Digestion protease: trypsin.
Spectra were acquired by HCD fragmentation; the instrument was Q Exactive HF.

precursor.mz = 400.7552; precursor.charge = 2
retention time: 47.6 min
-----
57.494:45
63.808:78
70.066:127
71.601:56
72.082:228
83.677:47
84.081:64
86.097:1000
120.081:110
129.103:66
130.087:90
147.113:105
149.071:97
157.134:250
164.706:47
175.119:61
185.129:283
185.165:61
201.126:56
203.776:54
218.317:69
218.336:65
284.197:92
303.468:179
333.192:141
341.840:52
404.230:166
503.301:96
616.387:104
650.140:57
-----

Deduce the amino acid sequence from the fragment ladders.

For the precursor at m/z 400.7552 in charge state 2+, the neutral mass is 799.496 Da.

The y ions, taken from the C-terminus, build up from water plus a proton (19.018):
y1 147.113: +128.095 = K
y2 333.192: +186.079 = W
y3 404.230: +71.038 = A
y4 503.301: +99.071 = V
y5 616.387: +113.086 = L/I
Interval from the last y ion to the full peptide (MH+): 184.12 = possibly A + L/I (order not shown)

Result: (184.12 Da)LVAWK, incomplete where a mass is shown. Read L as L or I.

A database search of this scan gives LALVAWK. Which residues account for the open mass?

Gap 184.12 -> LA (184.121)
Calculated mass 799.496 Da; observed 799.496 Da.

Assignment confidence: high
Fragment annotation: [(72.08, "V immonium"), (84.08, "K-NH3 immonium"), (86.10, "L/I immonium"), (129.10, "y1-H2O"), (130.09, "y1-NH3"), (147.11, "y1"), (157.13, "a2"), (185.13, "b2"), (284.20, "int(ALV)"), (333.19, "y2"), (404.23, "y3"), (503.30, "y4"), (616.39, "y5")]